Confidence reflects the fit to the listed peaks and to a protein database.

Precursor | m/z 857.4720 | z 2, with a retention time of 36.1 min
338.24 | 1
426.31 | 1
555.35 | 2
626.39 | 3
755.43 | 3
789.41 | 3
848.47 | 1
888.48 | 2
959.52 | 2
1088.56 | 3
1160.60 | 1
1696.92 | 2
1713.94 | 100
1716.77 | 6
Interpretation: KLLAEAEAVEAETALR
Est. probability: 90%
Could also be: none in contention
Formula: C74H128N20O26; Bonds covered: 6 of 15; Source protein: ORF6N domain protein (CCNA_03466, A0A0H3CDC7); Protein positions: 208-223; Observed mass: 1712.929 Da; Order not shown by the fragments: K1-A4, E10-R16
Explained peaks: 789.41 is y(7), 888.48 is y(8), 959.52 is y(9), 1088.56 is y(10), 426.31 is b(4), 555.35 is b(5), 626.39 is b(6), 755.43 is b(7), 338.24 is b(3)-NH3, 848.47 is prec-H2O++, 1713.94 is prec

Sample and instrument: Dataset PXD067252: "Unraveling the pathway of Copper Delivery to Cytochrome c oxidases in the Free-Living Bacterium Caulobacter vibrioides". The sample was sourced from Caulobacter vibrioides NA1000. Conditions of this sample: strain: NA1000; material: whole cells. Proteolytic enzyme: trypsin. These spectra were measured on timsTOF Pro.